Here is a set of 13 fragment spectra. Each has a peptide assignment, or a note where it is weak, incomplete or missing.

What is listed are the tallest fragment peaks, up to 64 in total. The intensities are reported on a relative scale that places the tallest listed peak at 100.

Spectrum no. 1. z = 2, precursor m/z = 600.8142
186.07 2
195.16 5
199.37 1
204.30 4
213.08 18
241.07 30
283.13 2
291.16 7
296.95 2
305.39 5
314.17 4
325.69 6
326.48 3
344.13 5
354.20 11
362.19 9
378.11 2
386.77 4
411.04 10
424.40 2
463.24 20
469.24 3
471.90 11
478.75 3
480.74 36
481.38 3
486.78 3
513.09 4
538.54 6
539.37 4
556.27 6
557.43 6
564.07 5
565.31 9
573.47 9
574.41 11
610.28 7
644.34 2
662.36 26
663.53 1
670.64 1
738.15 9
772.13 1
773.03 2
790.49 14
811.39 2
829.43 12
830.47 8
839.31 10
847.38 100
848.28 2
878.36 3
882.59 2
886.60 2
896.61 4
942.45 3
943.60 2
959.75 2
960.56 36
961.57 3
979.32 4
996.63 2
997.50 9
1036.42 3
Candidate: (+26)-DVIGQAQTGTGK - highly likely
Assigned peaks: 186.07 [y2-18], 213.08 [a2], 241.07 [b2], 344.13 [y4-18], 354.20 [b3], 362.19 [y4], 411.04 [b4], 424.40 [y9^2], 463.24 [y5], 471.90 [y10-18^2], 480.74 [y10^2], 610.28 [b6], 644.34 [y7-18], 662.36 [y7], 663.53 [y7 iso1], 790.49 [y8], 811.39 [a8], 829.43 [y9-18], 839.31 [b8], 847.38 [y9], 848.28 [y9 iso1], 878.36 [b9-18], 942.45 [y10-18], 943.60 [y10-18 iso1], 960.56 [y10], 961.57 [y10 iso1], 997.50 [b10], 1036.42 [b11-18]

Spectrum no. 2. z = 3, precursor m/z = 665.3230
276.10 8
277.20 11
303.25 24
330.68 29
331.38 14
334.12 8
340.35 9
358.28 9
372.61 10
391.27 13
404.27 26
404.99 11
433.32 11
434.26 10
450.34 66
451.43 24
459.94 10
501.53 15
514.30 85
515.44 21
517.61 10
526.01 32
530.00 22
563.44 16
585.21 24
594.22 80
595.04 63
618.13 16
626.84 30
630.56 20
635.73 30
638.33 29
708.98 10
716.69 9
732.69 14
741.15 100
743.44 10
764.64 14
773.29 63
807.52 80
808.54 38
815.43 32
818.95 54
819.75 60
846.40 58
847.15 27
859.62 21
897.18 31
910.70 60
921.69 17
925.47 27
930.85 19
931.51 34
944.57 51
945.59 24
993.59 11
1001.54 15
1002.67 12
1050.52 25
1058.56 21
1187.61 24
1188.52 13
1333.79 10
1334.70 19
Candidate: SGGGVRPGFEGGQ(deam)M(ox)PLFQR - almost certain
Assigned peaks: 303.25 [y2], 358.28 [b5], 404.27 [y6^2], 450.34 [y3], 451.43 [y3 iso1], 501.53 [b11^2], 514.30 [b6], 515.44 [b6 iso1], 526.01 [y9^2], 530.00 [b12^2], 563.44 [y4], 594.22 [b13^2], 716.69 [b15^2], 741.15 [y13^2], 773.29 [b16^2], 807.52 [y6], 808.54 [y6 iso1], 815.43 [b9], 818.95 [y14^2], 846.40 [b17^2], 859.62 [y15-18^2], 897.18 [y16^2], 910.70 [b18^2], 925.47 [y17^2], 944.57 [b10], 945.59 [b10 iso1], 993.59 [y8], 1001.54 [b11], 1002.67 [b11 iso1], 1050.52 [y9], 1058.56 [b12], 1187.61 [b13], 1188.52 [b13 iso1], 1334.70 [b14]

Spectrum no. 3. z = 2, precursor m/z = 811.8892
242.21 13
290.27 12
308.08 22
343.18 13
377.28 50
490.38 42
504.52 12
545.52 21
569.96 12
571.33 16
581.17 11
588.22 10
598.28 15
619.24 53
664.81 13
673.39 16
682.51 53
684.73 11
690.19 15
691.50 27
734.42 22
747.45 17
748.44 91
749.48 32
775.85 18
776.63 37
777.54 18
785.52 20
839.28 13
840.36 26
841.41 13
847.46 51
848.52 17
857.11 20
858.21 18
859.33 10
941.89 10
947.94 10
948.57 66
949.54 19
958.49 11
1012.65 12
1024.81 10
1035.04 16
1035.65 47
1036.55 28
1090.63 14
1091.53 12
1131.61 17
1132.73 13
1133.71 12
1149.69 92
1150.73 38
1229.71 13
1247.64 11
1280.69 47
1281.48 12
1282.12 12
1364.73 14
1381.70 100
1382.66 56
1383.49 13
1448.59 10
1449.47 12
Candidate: LQTMNSTVEQ(deam)LSDR - almost certain
Assigned peaks: 242.21 [b2], 290.27 [y2], 343.18 [b3], 377.28 [y3], 490.38 [y4], 571.33 [b5-17], 619.24 [y5], 682.51 [y12-18^2], 691.50 [y12^2], 748.44 [y6], 749.48 [y6 iso1], 776.63 [b7], 777.54 [b7 iso1], 847.46 [y7], 848.52 [y7 iso1], 948.57 [y8], 949.54 [y8 iso1], 1035.65 [y9], 1036.55 [y9 iso1], 1131.61 [y10-18], 1132.73 [y10-18 iso1], 1149.69 [y10], 1150.73 [y10 iso1], 1229.71 [b11-17], 1280.69 [y11], 1364.73 [y12-17], 1381.70 [y12], 1382.66 [y12 iso1]

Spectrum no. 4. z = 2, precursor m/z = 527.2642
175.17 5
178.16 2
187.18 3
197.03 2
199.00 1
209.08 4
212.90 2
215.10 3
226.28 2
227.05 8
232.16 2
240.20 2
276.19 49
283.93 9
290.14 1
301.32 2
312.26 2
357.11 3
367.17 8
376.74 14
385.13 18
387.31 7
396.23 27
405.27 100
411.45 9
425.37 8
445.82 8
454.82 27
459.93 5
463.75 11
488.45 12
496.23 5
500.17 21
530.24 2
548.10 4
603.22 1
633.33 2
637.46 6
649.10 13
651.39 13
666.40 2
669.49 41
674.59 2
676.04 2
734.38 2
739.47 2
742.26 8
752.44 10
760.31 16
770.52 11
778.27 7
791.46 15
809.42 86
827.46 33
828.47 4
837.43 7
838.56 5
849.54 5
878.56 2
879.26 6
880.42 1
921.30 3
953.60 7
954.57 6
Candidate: (fo)-VVGTYTETR - highly likely
Assigned peaks: 175.17 [y1], 209.08 [b2-18], 227.05 [b2], 276.19 [y2], 283.93 [b3], 367.17 [b4-18], 376.74 [y6-18^2], 385.13 [b4], 387.31 [y3-18], 405.27 [y3], 454.82 [y8-18^2], 463.75 [y8^2], 530.24 [b5-18], 548.10 [b5], 649.10 [b6], 651.39 [y5-18], 669.49 [y5], 752.44 [y6-18], 760.31 [b7-18], 770.52 [y6], 778.27 [b7], 827.46 [y7], 828.47 [y7 iso1], 879.26 [b8], 880.42 [b8 iso1]

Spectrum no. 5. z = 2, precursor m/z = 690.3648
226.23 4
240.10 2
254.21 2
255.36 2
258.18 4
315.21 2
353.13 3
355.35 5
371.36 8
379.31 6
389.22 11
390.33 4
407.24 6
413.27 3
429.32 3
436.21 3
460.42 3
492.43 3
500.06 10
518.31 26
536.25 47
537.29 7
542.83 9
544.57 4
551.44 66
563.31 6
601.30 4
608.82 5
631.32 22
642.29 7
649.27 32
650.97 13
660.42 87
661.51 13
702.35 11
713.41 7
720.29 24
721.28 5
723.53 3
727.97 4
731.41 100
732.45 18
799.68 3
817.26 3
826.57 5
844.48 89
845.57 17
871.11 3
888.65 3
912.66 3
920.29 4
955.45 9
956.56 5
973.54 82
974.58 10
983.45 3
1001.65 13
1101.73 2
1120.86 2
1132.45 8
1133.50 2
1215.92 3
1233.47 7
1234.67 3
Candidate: YN(deam)KEIAPALMTK - highly likely
Assigned peaks: 389.22 [b3-18], 390.33 [b3-18 iso1], 407.24 [b3], 492.43 [y4], 518.31 [b4-18], 536.25 [b4], 537.29 [b4 iso1], 551.44 [y10^2], 563.31 [y5], 631.32 [b5-18], 642.29 [y6-18], 649.27 [b5], 660.42 [y6], 661.51 [y6 iso1], 702.35 [b6-18], 713.41 [y7-18], 720.29 [b6], 721.28 [b6 iso1], 731.41 [y7], 732.45 [y7 iso1], 817.26 [b7], 826.57 [y8-18], 844.48 [y8], 845.57 [y8 iso1], 955.45 [y9-18], 973.54 [y9], 974.58 [y9 iso1], 983.45 [b9-18], 1001.65 [b9], 1101.73 [y10], 1132.45 [b10], 1133.50 [b10 iso1], 1233.47 [b11], 1234.67 [b11 iso1]

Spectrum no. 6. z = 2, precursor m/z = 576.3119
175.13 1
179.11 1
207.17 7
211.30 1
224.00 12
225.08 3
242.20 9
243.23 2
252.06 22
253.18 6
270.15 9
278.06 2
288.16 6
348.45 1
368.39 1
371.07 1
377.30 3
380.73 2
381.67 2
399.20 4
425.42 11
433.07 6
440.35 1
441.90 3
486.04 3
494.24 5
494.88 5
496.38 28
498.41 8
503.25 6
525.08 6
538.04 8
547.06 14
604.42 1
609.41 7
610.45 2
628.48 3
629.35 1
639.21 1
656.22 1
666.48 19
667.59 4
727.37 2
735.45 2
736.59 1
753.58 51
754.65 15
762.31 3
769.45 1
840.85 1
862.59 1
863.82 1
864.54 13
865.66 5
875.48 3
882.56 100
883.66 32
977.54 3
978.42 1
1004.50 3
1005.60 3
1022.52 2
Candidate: (ac)-NIESGIAHIR - more likely than not
Assigned peaks: 242.20 [a2], 252.06 [b2-18], 270.15 [b2], 288.16 [y2], 377.30 [y7^2], 399.20 [b3], 425.42 [y3], 441.90 [y8^2], 496.38 [y4], 498.41 [y9^2], 609.41 [y5], 610.45 [y5 iso1], 628.48 [a6], 666.48 [y6], 667.59 [y6 iso1], 727.37 [b7], 735.45 [y7-18], 736.59 [y7-18 iso1], 753.58 [y7], 754.65 [y7 iso1], 864.54 [b8], 865.66 [b8 iso1], 882.56 [y8], 883.66 [y8 iso1], 977.54 [b9], 978.42 [b9 iso1]

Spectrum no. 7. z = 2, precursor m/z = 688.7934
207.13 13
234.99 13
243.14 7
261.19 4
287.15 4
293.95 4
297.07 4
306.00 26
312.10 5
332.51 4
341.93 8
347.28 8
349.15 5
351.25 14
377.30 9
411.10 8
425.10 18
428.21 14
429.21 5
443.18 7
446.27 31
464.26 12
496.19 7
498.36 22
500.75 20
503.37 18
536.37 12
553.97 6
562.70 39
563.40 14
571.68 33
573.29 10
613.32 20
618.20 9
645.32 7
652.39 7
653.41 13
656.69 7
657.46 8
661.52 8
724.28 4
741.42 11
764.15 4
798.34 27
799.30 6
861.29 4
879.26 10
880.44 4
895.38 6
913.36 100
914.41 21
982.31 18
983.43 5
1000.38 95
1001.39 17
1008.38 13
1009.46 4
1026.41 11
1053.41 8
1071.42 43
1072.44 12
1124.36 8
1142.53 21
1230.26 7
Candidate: SFAASN(deam)GQDFGM(ox)K - highly likely
Assigned peaks: 207.13 [a2], 234.99 [b2], 293.95 [y2], 306.00 [b3], 349.15 [a4], 351.25 [y3], 377.30 [b4], 446.27 [b5-18], 464.26 [b5], 498.36 [y4], 500.75 [y9^2], 536.37 [y10^2], 562.70 [y11-18^2], 571.68 [y11^2], 613.32 [y5], 618.20 [b7-18], 645.32 [y12^2], 724.28 [y6-17], 741.42 [y6], 764.15 [b8], 798.34 [y7], 799.30 [y7 iso1], 861.29 [b9-18], 879.26 [b9], 880.44 [b9 iso1], 895.38 [y8-18], 913.36 [y8], 914.41 [y8 iso1], 982.31 [y9-18], 1000.38 [y9], 1001.39 [y9 iso1], 1008.38 [b10-18], 1026.41 [b10], 1053.41 [y10-18], 1071.42 [y10], 1072.44 [y10 iso1], 1124.36 [y11-18], 1142.53 [y11]

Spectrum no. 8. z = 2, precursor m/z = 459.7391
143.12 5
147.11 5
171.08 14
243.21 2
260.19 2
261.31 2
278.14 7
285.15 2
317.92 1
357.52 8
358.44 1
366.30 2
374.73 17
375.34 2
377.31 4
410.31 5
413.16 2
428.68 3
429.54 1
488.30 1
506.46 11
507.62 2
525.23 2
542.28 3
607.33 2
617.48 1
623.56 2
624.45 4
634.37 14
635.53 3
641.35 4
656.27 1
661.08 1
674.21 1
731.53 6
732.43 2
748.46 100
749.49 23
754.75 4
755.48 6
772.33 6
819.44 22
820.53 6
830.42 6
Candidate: VANQQ(deam)VMK - almost certain
Assigned peaks: 143.12 [a2], 147.11 [y1], 171.08 [b2], 278.14 [y2], 285.15 [b3], 374.73 [y6^2], 377.31 [y3], 410.31 [y7^2], 506.46 [y4], 507.62 [y4 iso1], 525.23 [b5-17], 542.28 [b5], 624.45 [b6-17], 634.37 [y5], 635.53 [y5 iso1], 641.35 [b6], 748.46 [y6], 749.49 [y6 iso1], 755.48 [b7-17], 772.33 [b7], 819.44 [y7], 820.53 [y7 iso1]

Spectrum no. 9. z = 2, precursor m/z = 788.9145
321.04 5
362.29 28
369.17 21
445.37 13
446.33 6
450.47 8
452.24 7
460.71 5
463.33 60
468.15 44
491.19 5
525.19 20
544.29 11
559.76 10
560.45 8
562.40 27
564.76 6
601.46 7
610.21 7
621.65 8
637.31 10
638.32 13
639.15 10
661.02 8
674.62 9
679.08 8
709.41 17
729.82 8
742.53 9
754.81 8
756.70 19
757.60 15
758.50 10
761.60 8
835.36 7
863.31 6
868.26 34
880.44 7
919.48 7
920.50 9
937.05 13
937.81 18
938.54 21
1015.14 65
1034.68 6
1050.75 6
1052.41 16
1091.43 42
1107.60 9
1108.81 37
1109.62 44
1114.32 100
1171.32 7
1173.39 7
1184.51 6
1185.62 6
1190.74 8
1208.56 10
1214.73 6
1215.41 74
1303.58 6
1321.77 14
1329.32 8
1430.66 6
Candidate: (fo)-VQLVGDDLFVTNTK - highly likely
Assigned peaks: 362.29 [y3], 369.17 [b3], 463.33 [y4], 468.15 [b4], 525.19 [b5], 544.29 [y5-18], 562.40 [y5], 709.41 [y6], 868.26 [b8], 919.48 [y8-18], 1015.14 [b9], 1052.41 [y9], 1109.62 [y10], 1114.32 [b10], 1208.56 [y11], 1215.41 [b11], 1303.58 [y12-18], 1321.77 [y12], 1430.66 [b13]

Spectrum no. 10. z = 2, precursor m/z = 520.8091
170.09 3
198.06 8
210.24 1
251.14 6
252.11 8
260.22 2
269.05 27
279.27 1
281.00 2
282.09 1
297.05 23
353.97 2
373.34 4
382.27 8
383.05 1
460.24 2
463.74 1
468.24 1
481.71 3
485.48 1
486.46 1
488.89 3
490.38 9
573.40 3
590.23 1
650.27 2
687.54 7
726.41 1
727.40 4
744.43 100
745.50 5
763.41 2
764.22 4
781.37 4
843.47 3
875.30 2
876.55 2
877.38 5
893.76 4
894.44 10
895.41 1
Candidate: (+26)-NGVGNSILIK - more likely than not
Assigned peaks: 170.09 [a2], 198.06 [b2], 260.22 [y2], 269.05 [a3], 297.05 [b3], 373.34 [y3], 573.40 [y5], 650.27 [b7-18], 687.54 [y6], 727.40 [y7-17], 744.43 [y7], 745.50 [y7 iso1], 763.41 [b8-18], 781.37 [b8], 843.47 [y8], 877.38 [b9-17], 894.44 [b9], 895.41 [b9 iso1]

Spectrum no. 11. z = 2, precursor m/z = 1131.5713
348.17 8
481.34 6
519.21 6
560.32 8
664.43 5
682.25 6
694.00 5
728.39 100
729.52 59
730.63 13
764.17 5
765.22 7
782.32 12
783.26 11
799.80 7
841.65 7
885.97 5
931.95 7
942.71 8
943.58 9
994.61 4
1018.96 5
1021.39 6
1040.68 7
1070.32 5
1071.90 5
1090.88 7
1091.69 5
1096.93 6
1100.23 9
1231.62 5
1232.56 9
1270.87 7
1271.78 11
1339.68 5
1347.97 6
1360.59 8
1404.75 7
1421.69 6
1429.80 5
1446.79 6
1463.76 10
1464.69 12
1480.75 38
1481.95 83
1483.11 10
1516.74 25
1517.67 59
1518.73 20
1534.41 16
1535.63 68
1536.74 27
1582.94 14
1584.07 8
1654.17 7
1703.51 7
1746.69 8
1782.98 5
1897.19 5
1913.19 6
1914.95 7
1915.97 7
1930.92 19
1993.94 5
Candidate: M(ox)GFEEATPIQ(deam)AQTIPLGLSNK - about even; M(ox)GFEEATPIQAQ(deam)TIPLGLSNK - less likely
Localization is not certain.
Assigned peaks, assuming the first: 348.17 [y3], 481.34 [b4], 728.39 [y7], 729.52 [y7 iso1], 764.17 [b7-18], 765.22 [b7-17], 782.32 [b7], 841.65 [y8], 942.71 [y9], 1270.87 [y12], 1404.75 [b13-17], 1421.69 [b13], 1463.76 [y14-17], 1480.75 [y14], 1516.74 [b14-18], 1517.67 [b14-17], 1518.73 [b14-17 iso1], 1534.41 [b14], 1914.95 [b18], 1915.97 [b18 iso1]

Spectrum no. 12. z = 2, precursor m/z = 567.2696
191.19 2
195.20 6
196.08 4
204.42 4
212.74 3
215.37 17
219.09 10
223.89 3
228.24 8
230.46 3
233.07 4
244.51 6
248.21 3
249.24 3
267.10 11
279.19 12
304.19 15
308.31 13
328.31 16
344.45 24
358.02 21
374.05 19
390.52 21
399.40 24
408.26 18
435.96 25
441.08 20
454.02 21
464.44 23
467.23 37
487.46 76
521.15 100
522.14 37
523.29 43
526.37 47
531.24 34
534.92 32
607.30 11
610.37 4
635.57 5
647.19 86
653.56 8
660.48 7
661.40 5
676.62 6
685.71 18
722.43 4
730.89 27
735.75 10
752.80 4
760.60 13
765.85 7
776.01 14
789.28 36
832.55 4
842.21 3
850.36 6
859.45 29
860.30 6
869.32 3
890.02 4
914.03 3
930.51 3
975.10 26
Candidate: (fo)-VM(ox)VIC(cam)ENPK - highly likely
Assigned peaks: 358.02 [y3], 374.05 [b3], 487.46 [y4 or b4], 647.19 [y5], 776.01 [b6], 859.45 [y7], 860.30 [y7 iso1]

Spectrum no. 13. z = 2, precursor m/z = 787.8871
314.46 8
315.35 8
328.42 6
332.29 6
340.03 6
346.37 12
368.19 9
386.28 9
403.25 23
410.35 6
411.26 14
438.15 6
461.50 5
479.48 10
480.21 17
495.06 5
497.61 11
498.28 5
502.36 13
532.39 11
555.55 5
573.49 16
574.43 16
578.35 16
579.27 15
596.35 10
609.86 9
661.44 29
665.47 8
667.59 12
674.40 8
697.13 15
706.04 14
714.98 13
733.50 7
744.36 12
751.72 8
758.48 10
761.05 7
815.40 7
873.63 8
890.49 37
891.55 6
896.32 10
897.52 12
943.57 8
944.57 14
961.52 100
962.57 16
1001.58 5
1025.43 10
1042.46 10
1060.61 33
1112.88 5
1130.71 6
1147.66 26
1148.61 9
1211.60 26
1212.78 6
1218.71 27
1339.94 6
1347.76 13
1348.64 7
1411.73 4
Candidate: QVEASVANN(deam)EADKAK - highly likely; QVEASVAN(deam)NEADKAK - less likely
Localization is not certain.
Assigned peaks, assuming the first: 328.42 [y3-18], 346.37 [y3], 410.35 [b4-18], 411.26 [b4-17], 461.50 [y4], 498.28 [b5-17], 532.39 [y5], 596.35 [b6-18], 609.86 [y12^2], 661.44 [y6], 674.40 [y13^2], 714.98 [b14^2 or y14-18^2], 758.48 [y7-18], 873.63 [y8-17], 890.49 [y8], 891.55 [y8 iso1], 897.52 [b9-17], 943.57 [y9-18], 944.57 [y9-17], 961.52 [y9], 962.57 [y9 iso1], 1060.61 [y10], 1130.71 [y11-17], 1147.66 [y11], 1148.61 [y11 iso1], 1211.60 [b12-18], 1212.78 [b12-18 iso1], 1218.71 [y12], 1347.76 [y13], 1348.64 [y13 iso1], 1411.73 [b14-17]

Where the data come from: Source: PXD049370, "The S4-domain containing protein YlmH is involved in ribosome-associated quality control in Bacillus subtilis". This sample is of Bacillus subtilis subsp. subtilis str. 168 origin. The study looks for new ribosome rescue factors in Bacillus subtilis and identifies YlmH as a ribosome-associated quality control factor. Proteomics of anti-FLAG pull-downs (YlmH-FLAG, other tagged proteins and an untagged control) confirmed that YlmH co-purifies with 50S ribosomal subunit proteins. The enzyme used for digestion was trypsin. The data come from Q Exactive Plus. The fragment scans are low resolution (about ±0.5 m/z).